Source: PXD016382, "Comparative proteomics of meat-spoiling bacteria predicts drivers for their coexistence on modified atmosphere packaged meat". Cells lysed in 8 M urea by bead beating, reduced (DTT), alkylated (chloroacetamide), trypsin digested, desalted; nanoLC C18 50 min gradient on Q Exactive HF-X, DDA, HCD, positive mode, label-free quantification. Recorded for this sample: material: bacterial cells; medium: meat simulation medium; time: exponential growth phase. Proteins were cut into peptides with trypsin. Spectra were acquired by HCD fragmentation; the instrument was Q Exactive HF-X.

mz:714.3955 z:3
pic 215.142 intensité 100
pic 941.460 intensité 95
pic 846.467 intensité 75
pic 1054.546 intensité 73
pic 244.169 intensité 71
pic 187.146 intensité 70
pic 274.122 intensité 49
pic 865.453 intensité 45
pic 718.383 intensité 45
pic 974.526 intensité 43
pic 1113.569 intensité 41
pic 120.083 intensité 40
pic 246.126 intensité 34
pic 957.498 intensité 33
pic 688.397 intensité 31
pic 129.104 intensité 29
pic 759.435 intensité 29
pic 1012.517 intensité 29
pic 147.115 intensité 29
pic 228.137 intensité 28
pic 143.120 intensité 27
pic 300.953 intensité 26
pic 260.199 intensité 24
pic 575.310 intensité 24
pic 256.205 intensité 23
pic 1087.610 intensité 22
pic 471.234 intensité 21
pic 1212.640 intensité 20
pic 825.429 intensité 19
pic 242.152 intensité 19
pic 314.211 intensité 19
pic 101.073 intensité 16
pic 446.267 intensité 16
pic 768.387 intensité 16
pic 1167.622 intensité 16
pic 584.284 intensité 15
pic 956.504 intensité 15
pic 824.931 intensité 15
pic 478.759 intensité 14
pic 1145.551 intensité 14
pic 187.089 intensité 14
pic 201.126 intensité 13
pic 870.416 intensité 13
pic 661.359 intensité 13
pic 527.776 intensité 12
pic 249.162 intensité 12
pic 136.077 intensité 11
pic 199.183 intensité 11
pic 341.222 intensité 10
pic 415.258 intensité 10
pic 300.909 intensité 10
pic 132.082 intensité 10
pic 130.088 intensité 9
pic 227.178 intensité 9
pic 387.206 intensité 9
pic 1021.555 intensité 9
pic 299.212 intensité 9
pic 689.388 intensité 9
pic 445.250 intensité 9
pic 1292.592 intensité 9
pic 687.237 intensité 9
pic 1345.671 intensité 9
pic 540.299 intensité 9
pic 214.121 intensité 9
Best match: FVGHVGDSAALLQSALEADLK, highly likely
Modified residues: none
Formula: C95H153N25O31
Matched intensity: 47%
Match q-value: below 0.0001
From protein: Oligopeptidase F (pepF, A0A9Q3XUF3)
Protein positions: 44-64
Organism: Leuconostoc gasicomitatum
Residues the ladder does not order: F1-V5, G6-A9, A18-D19
What each peak is: b10 = 941.46 | y8 = 846.47 | b11 = 1054.55 | b15-H2O 2+ = 718.38 | y9 = 974.53 | Imm-F = 120.08 | y9-NH3 = 957.50 | y6 = 688.40 | y1-H2O = 129.10 | y7 = 759.44 | y1 = 147.12 | y2 = 260.20 | y5 = 575.31 | y10 = 1087.61 | b10 2+ = 471.23 | LQ internal = 242.15 | Imm-Q = 101.07 | y4 = 446.27 | b12 = 1167.62 | y9-H2O 2+ = 478.76 | b9 = 870.42 | b11 2+ = 527.78 | LL-CO internal = 199.18 | y1-NH3 = 130.09 | LL internal = 227.18 | b5 = 540.30